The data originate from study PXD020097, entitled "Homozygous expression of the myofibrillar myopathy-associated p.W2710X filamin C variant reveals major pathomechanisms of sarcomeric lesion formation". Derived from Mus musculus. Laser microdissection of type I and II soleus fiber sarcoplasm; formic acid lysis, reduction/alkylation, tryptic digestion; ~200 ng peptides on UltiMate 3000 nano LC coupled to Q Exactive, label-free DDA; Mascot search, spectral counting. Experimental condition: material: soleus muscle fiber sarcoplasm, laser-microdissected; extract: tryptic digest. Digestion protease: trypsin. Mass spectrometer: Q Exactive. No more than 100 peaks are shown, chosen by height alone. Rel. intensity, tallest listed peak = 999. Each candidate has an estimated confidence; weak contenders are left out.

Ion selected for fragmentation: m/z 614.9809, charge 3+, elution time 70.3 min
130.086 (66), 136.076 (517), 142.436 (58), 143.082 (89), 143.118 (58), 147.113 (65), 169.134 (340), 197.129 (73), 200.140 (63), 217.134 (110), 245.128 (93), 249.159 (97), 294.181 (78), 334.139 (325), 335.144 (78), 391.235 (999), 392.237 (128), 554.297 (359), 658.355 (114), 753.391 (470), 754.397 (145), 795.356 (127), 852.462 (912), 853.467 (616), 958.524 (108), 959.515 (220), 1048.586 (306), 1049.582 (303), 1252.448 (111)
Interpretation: STYLNSEPVVAQYPFK, probability 90%
Chemical formula: C86H127N19O26; Theoretical neutral mass: 1841.9200 Da; Intensity explained: 89%; Bonds covered: 7 of 15; Protein match: Titin (Ttn, A2ASS6); Location: 24113-24128; Species: Mus musculus; Observed mass: 1841.921 Da
Fragment assignments: y1-NH3+ 130.086, imm. Y 136.076, y1+ 147.113, int. PV-CO 169.134, int. PV 197.129, int. PF-CO 217.134, int. PF 245.128, y2+ 294.181, b3-H2O+ 334.139, b3-H2O+ isotope 335.144, y3+ 391.235, y3+ isotope 392.237, y4+ 554.297, int. PVVAQY 658.355, y6+ 753.391, y6+ isotope 754.397, b7+ 795.356, y7+ 852.462, y7+ isotope 853.467, y9+ 1048.586, y9+ isotope 1049.582